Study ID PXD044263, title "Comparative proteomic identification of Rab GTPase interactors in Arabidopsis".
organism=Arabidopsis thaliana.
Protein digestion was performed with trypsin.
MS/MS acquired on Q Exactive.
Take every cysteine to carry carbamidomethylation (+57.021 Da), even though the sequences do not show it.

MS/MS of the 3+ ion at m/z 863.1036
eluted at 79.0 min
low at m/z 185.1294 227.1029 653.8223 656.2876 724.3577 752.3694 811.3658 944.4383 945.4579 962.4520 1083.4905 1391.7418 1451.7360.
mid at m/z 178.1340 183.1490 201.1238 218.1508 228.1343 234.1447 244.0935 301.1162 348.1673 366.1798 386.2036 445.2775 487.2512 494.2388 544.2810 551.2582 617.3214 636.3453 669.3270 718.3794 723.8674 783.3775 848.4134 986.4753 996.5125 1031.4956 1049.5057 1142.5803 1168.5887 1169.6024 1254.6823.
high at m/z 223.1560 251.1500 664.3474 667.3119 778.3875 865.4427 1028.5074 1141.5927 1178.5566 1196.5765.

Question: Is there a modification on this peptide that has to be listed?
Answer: No, none.

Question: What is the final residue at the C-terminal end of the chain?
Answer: It is lysine (K).

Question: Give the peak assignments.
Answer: 218.15 y2, 445.28 y4, 617.32 y6, 718.38 y7, 865.44 y8, 1028.51 y9, 1141.59 y10, 1254.68 y11, 1391.74 y12, 251.15 b2, 366.18 b3, 494.24 b4, 551.26 b5, 664.35 b6, 778.39 b7, 1049.51 b10, 1196.58 b11, 667.31 b12²⁺, 723.87 b13²⁺, 201.12 y2-NH3, 848.41 y8-NH3, 348.17 b3-H2O, 945.46 b9-NH3, 1031.50 b10-H2O, 1178.56 b11-H2O, 223.16 a2, 636.35 a6, 185.13 internal LA, 228.13 internal IN, 244.09 internal DQ, 301.12 internal DQG

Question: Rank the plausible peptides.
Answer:
1) HLDQGINPSSFHLIYFTGDNLAK | 99%

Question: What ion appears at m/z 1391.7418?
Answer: The identity of the m/z 1391.7418 peak is y12: the last 12 residues (HLIYFTGDNLAK), charge 1+.

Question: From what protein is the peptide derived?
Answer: Sulfate transporter 1.2 (SULTR1;2, Q9MAX3), residues 314 to 336 (not unique: other genes encoding it, 4).

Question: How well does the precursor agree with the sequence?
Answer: m/z calculated: 863.1028. Resulting error: +0.9 ppm.